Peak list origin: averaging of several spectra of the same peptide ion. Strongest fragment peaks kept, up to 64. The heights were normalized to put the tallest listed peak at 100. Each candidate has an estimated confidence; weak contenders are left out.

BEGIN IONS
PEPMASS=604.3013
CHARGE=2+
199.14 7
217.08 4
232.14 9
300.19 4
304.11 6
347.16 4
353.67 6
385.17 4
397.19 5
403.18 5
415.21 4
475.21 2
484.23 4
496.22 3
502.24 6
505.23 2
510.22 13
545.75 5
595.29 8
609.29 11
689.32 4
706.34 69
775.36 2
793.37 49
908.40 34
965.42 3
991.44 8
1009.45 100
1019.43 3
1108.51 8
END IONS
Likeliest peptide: VVTDSPVYDGR (confidence 0.99)
Molecular formula: C52H82N14O19 | Matched intensity: 97% | Residues the ladder does not order: G10-R11
Fragment matches:
232.14  y2
347.16  y3
510.22  y4
609.29  y5
706.34  y6
353.67  y6^2
793.37  y7
397.19  y7^2
908.40  y8
1009.45  y9
505.23  y9^2
1108.51  y10
199.14  b2
300.19  b3
415.21  b4
502.24  b5
689.32  y6-NH3
775.36  y7-H2O
991.44  y9-H2O
496.22  y9-H2O^2
545.75  y10-H2O^2
484.23  b5-H2O
595.29  precursor-H2O^2
217.08  internal TD
304.11  internal TDS
403.18  internal VTDS
475.21  internal PVYD

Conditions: The sample derives from Zea mays. Tandem mass spectra were obtained by CID.